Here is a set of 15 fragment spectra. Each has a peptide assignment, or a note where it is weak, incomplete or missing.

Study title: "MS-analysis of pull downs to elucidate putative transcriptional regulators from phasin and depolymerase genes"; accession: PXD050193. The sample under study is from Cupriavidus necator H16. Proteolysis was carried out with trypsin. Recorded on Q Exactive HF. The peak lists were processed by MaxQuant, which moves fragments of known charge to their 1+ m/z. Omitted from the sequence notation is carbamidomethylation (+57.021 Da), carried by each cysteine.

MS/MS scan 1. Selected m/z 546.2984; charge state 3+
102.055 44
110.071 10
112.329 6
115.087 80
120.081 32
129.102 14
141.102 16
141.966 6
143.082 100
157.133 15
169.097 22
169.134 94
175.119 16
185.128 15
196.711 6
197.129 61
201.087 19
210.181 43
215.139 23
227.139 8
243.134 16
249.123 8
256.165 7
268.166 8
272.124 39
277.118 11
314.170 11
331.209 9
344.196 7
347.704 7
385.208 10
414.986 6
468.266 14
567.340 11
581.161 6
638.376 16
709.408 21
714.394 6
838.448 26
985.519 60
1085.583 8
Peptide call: AAELAPVFEAAVHGVR
Reliability: 99%
Elemental formula: C74H117N21O21; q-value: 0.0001; Protein: Aspartate aminotransferase family protein (aptA, Q0KEZ8); Position in protein: 349-364; Organism: Cupriavidus necator; Order not shown by the fragments: A5-V7, G14-V15
Fragment assignments:
175.119 y1 +R
331.209 y3 +GV
468.266 y4 +H
567.340 y5 +V
638.376 y6 +A
709.408 y7 +A
838.448 y8 +E
985.519 y9 +F
143.082 b2 +AA
272.124 b3 +E
385.208 b4 +L
115.087 a2
141.102 int(AP-CO)
157.133 int(LA-CO)
169.097 int(AP)
169.134 int(PV-CO)
185.128 int(LA)
197.129 int(PV)
201.087 int(AE)
215.139 int(EL-CO)
243.134 int(EL)
249.123 int(FE-CO)
268.166 int(APV)
277.118 int(FE)
314.170 int(AEL)
344.196 int(PVF)
102.055 imm E
110.071 imm H
120.081 imm F

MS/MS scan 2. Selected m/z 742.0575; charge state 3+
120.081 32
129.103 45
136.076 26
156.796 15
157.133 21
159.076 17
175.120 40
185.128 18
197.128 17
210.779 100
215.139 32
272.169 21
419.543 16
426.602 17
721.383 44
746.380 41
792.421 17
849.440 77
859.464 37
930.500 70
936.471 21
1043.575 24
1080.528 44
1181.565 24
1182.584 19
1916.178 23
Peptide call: SERYPIIAITGSSGAGTTSVTR
Reliability: 90%
Elemental formula: C94H158N28O34; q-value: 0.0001; Protein: Phosphoribulokinase, plasmid (cfxP, P19924); Position in protein: 2-23; Organism: Cupriavidus necator; Order not shown by the fragments: S1-I6, G11-S12, G16-T21
Fragment assignments:
175.120 y1 +R
721.383 y7
792.421 y8 +A
849.440 y9 +G
936.471 y10 +S
1080.528 y12 +GS
1181.565 y13 +T
746.380 b6
859.464 b7 +I
930.500 b8 +A
1043.575 b9 +I
157.133 int(IA-CO)
159.076 int(TG)
185.128 int(IA)
197.128 int(IT-H2O)
215.139 int(IT)
136.076 imm Y

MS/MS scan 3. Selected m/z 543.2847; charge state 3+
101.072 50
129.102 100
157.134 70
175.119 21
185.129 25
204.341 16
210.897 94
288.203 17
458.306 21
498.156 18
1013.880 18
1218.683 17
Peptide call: ALQADGKDDQQAVLR
Reliability: 90%
Elemental formula: C67H114N22O25; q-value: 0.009; Protein: NirD/YgiW/YdeI family stress tolerance protein (H16_B0194, Q0K4S9); Position in protein: 38-52; Organism: Cupriavidus necator; Order not shown by the fragments: A1-L2, Q3-Q11, A12-V13
Fragment assignments:
175.119 y1 +R
288.203 y2 +L
458.306 y4 +AV
185.129 b2 +AL
157.134 a2
101.072 imm Q

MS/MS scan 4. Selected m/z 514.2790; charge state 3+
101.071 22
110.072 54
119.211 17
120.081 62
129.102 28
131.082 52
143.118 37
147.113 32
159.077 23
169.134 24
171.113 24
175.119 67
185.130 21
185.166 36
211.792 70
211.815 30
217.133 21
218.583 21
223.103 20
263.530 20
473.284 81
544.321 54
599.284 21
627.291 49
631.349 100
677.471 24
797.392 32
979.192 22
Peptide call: GFAHDVVALSAGIQR
Reliability: 90%
Elemental formula: C68H109N21O20; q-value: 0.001; Protein: Phosphoenolpyruvate synthase (ppsA, Q0KA33); Position in protein: 182-196; Organism: Cupriavidus necator; Order not shown by the fragments: G1-V6, V7-A8, G12-Q14
Fragment assignments:
175.119 y1 +R
473.284 y4 +GIQ
544.321 y5 +A
631.349 y6 +S
627.291 b6
797.392 b8 +VA
131.082 int(SA-CO)
143.118 int(VA-CO)
159.077 int(SA)
171.113 int(VA)
185.130 int(AL)
101.071 imm Q
110.072 imm H
120.081 imm F

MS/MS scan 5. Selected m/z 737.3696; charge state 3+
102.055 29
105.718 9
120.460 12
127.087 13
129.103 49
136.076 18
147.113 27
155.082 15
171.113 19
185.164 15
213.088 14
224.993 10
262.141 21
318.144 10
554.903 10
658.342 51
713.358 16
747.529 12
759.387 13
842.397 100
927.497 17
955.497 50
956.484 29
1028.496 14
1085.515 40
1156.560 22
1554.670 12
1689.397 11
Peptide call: RGLEEGAELVAGGPDTPEGLDK
Reliability: 90%
Elemental formula: C93H152N26O36; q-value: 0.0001; Protein: Aldehyde dehydrogenase family protein (H16_A1919, Q0KAF1); Position in protein: 336-357; Organism: Cupriavidus necator; Order not shown by the fragments: R1-A7, G13-D15, P17-L20
Fragment assignments:
147.113 y1 +K
262.141 y2 +D
658.342 y6
759.387 y7 +T
1028.496 y10 +GPD
1085.515 y11 +G
1156.560 y12 +A
713.358 b7
842.397 b8 +E
955.497 b9 +L
129.103 y1-H2O
927.497 a9
127.087 int(GP-CO)
155.082 int(GP)
171.113 int(GL)
213.088 int(PD)
102.055 imm E

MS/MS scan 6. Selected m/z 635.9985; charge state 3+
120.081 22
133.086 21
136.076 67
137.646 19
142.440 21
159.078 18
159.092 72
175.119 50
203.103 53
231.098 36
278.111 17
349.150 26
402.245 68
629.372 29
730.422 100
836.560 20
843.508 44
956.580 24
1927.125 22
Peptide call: TEWNAYNALLTNLGGLR
Reliability: 90%
Elemental formula: C85H132N24O26; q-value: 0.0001; Protein: Beta protein (H16_A0011, Q0KFQ8); Position in protein: 274-290; Organism: Cupriavidus necator; Order not shown by the fragments: T1-E2, W3-A8, N12-L13, G14-L16
Fragment assignments:
175.119 y1 +R
402.245 y4 +GGL
629.372 y6 +NL
730.422 y7 +T
843.508 y8 +L
956.580 y9 +L
231.098 b2 +TE
203.103 a2
349.150 int(NAY)
136.076 imm Y
159.092 imm W

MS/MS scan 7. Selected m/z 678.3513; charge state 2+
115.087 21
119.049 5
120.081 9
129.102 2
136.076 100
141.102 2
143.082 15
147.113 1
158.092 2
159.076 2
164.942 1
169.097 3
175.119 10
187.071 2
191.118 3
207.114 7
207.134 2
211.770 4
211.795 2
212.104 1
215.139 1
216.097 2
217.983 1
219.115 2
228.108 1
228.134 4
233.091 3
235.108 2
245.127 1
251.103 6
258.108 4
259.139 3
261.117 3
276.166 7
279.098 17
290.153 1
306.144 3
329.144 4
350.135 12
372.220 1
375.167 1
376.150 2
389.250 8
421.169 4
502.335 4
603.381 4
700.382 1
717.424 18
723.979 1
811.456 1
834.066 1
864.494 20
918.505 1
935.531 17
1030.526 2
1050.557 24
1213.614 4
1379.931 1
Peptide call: AAYDAFNTLITR
Reliability: 99%
Elemental formula: C61H94N16O19; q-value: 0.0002; Protein: Outer membrane protein assembly factor BamD (bamD, Q0KBQ3); Position in protein: 155-166; Organism: Cupriavidus necator; Order not shown by the fragments: none
Fragment assignments:
175.119 y1 +R
276.166 y2 +T
389.250 y3 +I
502.335 y4 +L
603.381 y5 +T
717.424 y6 +N
864.494 y7 +F
935.531 y8 +A
1050.557 y9 +D
1213.614 y10 +Y
143.082 b2 +AA
306.144 b3 +Y
421.169 b4 +D
158.092 y1-NH3
259.139 y2-NH3
372.220 y3-NH3
918.505 y8-NH3
115.087 a2
159.076 int(DA-CO)
187.071 int(DA)
191.118 int(AF-CO)
207.114 int(AY-CO)
215.139 int(TL)
216.097 int(NT)
219.115 int(AF)
235.108 int(AY)
251.103 int(YD-CO)
279.098 int(YD)
350.135 int(AYD)
120.081 imm F
136.076 imm Y

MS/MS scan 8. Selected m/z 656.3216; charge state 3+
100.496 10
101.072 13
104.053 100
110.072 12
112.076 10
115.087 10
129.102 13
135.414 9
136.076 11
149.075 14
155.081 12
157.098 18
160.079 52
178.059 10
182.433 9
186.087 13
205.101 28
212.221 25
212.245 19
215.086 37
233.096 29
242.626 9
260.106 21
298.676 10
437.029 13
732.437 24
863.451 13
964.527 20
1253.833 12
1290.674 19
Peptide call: MTMQGGAPGTATMSVSGVRK
Reliability: 60%
Fragment assignments:
732.437 y7
964.527 y9 +TM
1290.674 y13
233.096 b2 +MT
129.102 y1-H2O
215.086 b2-H2O
205.101 a2
155.081 int(PG)
157.098 int(GV)
186.087 int(QG)
260.106 int(MQ)
101.072 imm Q
104.053 imm M

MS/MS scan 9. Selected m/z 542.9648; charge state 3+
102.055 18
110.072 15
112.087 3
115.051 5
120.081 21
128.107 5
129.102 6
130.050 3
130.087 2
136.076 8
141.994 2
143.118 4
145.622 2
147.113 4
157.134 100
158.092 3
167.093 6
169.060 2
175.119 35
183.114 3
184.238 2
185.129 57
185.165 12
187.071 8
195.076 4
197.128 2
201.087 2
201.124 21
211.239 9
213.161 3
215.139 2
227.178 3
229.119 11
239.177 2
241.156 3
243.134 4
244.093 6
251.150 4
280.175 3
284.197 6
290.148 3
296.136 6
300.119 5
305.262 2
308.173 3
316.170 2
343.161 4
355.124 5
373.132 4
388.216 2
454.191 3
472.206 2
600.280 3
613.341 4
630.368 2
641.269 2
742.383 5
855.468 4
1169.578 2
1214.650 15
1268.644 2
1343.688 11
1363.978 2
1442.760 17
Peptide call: ALVEGGEVIEALRDR
Reliability: 90%
Elemental formula: C69H119N21O24; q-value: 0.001; Protein: DNA-directed RNA polymerase subunit beta' (rpoC, Q0K607); Position in protein: 830-844; Organism: Cupriavidus necator; Order not shown by the fragments: A1-L2, G5-E10, A11-R13
Fragment assignments:
175.119 y1 +R
290.148 y2 +D
630.368 y5 +ALR
1214.650 y11
1343.688 y12 +E
1442.760 y13 +V
185.129 b2 +AL
284.197 b3 +V
158.092 y1-NH3
613.341 y5-NH3
742.383 y6-NH3
855.468 y7-NH3
157.134 a2
115.051 int(GG)
169.060 int(EG-H2O)
185.165 int(LV-CO)
187.071 int(EG)
201.087 int(EA)
201.124 int(VE-CO)
213.161 int(LV)
215.139 int(IE-CO)
229.119 int(VE)
243.134 int(IE)
244.093 int(EGG)
343.161 int(VEGG)
373.132 int(EGGE)
102.055 imm E
112.087 imm R-NH3

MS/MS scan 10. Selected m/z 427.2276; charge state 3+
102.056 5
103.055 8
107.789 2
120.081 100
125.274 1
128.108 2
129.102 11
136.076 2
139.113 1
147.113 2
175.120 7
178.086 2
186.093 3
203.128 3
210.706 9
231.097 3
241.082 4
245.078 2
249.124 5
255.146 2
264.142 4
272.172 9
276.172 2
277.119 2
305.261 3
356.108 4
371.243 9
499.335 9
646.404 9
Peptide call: FEEDLFKVPR
Reliability: 99%
Elemental formula: C60H90N14O17; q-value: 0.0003; Protein: Serine--tRNA ligase (serS, Q0KDK9); Position in protein: 212-221; Organism: Cupriavidus necator; Order not shown by the fragments: F1-E2, E3-L5
Fragment assignments:
175.120 y1 +R
272.172 y2 +P
371.243 y3 +V
499.335 y4 +K
646.404 y5 +F
277.119 b2 +FE
255.146 y2-NH3
249.124 a2
245.078 int(ED)
276.172 int(FK)
102.056 imm E
120.081 imm F

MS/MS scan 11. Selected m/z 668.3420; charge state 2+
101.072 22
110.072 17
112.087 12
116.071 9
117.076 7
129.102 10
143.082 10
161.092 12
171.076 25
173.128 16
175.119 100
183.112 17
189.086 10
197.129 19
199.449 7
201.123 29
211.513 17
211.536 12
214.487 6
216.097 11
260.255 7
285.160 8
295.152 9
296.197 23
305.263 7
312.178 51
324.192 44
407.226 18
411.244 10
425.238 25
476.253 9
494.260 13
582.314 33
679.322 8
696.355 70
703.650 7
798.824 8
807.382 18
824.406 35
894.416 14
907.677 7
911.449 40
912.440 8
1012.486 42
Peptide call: (-17.03)-QLVTSQNGNVHR
Reliability: 99%
Elemental formula: C55H90N20O19; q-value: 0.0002; Protein: Small ribosomal subunit protein bS6 (rpsF, Q0K9E5); Position in protein: 27-38; Organism: Cupriavidus necator; Order not shown by the fragments: Q1-V3, G8-N9
Fragment assignments:
175.119 y1 +R
312.178 y2 +H
411.244 y3 +V
582.314 y5 +GN
696.355 y6 +N
824.406 y7 +Q
911.449 y8 +S
1012.486 y9 +T
324.192 b3 +(-17.03)-QLV
425.238 b4 +T
295.152 y2-NH3
679.322 y6-NH3
807.382 y7-NH3
894.416 y8-NH3
407.226 b4-H2O
494.260 b5-H2O
197.129 a2
296.197 a3
161.092 int(TS-CO)
171.076 int(TS-H2O)
173.128 int(VT-CO)
183.112 int(VT-H2O)
189.086 int(TS)
201.123 int(VT)
216.097 int(SQ)
101.072 imm Q
110.072 imm H
112.087 imm R-NH3

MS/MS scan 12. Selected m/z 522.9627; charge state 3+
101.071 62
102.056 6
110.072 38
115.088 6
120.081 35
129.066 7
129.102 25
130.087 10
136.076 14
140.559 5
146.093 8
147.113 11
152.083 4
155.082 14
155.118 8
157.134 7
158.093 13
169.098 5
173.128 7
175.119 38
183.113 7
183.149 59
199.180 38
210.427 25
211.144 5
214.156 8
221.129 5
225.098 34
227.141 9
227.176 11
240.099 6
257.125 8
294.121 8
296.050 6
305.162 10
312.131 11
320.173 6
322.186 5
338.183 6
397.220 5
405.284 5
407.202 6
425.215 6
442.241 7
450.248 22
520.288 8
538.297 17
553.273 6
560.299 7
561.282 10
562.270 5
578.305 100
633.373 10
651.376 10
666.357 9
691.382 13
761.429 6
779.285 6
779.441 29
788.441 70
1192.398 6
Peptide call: LLSHSIQPIQQFR
Reliability: 99%
Elemental formula: C71H115N21O19; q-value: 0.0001; Protein: NYN domain-containing protein (H16_A3546, Q0K5W6); Position in protein: 60-72; Organism: Cupriavidus necator; Order not shown by the fragments: S3-S5
Fragment assignments:
175.119 y1 +R
322.186 y2 +F
450.248 y3 +Q
578.305 y4 +Q
691.382 y5 +I
788.441 y6 +P
227.176 b2 +LL
538.297 b5 +SHS
651.376 b6 +I
779.441 b7 +Q
158.093 y1-NH3
305.162 y2-NH3
561.282 y4-NH3
520.288 b5-H2O
633.373 b6-H2O
761.429 b7-H2O
199.180 a2
183.149 int(PI-CO)
211.144 int(PI)
225.098 int(SH)
257.125 int(QQ)
294.121 int(SHS-H2O)
312.131 int(SHS)
320.173 int(LSH-H2O)
338.183 int(LSH)
425.215 int(LSHS)
101.071 imm Q
110.072 imm H
120.081 imm F

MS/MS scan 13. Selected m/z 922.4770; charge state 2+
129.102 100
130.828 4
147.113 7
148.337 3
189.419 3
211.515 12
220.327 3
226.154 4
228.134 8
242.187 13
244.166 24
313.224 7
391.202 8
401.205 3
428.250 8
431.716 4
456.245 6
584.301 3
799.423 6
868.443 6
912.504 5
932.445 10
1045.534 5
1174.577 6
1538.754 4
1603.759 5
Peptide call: LKADLEEIGQVEQM(+15.99)PK
Reliability: 99%
Elemental formula: C79H134N20O28S; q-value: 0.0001; Protein: Translation initiation factor IF-3 (infC, A0AAE5ZCV1); Position in protein: 142-157; Organism: Cupriavidus necator; Order not shown by the fragments: L1-K2, L5-E6, G9-Q13
Fragment assignments:
147.113 y1 +K
244.166 y2 +P
391.202 y3 +M(+15.99)
932.445 y8
1045.534 y9 +I
1174.577 y10 +E
242.187 b2 +LK
313.224 b3 +A
428.250 b4 +D
799.423 b7 +LEE
912.504 b8 +I
129.102 y1-H2O
226.154 y2-H2O
584.301 y5-CH4SO

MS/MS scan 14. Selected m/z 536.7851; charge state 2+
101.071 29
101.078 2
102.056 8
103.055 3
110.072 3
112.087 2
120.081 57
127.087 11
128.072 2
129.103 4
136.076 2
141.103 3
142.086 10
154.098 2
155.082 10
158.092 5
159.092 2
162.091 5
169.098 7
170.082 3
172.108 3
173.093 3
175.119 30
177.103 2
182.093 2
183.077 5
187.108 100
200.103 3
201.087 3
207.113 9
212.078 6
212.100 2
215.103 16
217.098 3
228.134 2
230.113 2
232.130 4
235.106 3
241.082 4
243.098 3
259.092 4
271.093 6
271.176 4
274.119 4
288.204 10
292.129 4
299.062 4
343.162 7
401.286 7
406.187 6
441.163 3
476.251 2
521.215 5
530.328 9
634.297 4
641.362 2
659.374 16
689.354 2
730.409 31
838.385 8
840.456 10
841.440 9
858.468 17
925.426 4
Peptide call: DVQAEEILR
Reliability: 99%
Elemental formula: C45H77N13O17; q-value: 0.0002; Protein: Pilus assembly protein FimV (fimV, Q0K8H2); Position in protein: 644-652; Organism: Cupriavidus necator; Order not shown by the fragments: D1-V2
Fragment assignments:
175.119 y1 +R
288.204 y2 +L
401.286 y3 +I
530.328 y4 +E
659.374 y5 +E
730.409 y6 +A
858.468 y7 +Q
215.103 b2 +DV
343.162 b3 +Q
158.092 y1-NH3
271.176 y2-NH3
641.362 y5-H2O
840.456 y7-H2O
841.440 y7-NH3
187.108 a2
172.108 int(QA-CO)
173.093 int(AE-CO)
183.077 int(AE-H2O)
200.103 int(QA)
201.087 int(AE)
228.134 int(VQ)
241.082 int(EE-H2O)
259.092 int(EE)
101.071 imm Q
102.056 imm E
112.087 imm R-NH3

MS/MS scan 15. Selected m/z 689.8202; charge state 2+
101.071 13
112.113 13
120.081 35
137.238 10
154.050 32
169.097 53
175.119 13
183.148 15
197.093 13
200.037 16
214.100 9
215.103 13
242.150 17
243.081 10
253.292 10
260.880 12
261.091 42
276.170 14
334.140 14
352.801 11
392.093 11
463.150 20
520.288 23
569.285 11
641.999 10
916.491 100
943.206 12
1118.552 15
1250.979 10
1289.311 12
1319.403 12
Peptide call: (+42.01)-SMSDPIADMLTR
Reliability: 90%
Elemental formula: C56H95N15O21S2; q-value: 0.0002; Protein: Small ribosomal subunit protein uS8 (rpsH, Q0K633); Position in protein: 2-13; Organism: Cupriavidus necator; Order not shown by the fragments: S1-M2, S3-D4, P5-D8, M9-L10
Fragment assignments:
175.119 y1 +R
276.170 y2 +T
520.288 y4 +ML
916.491 y8
1118.552 y10 +SD
261.091 b2 +(+42.01)-SM
463.150 b4 +SD
243.081 b2-H2O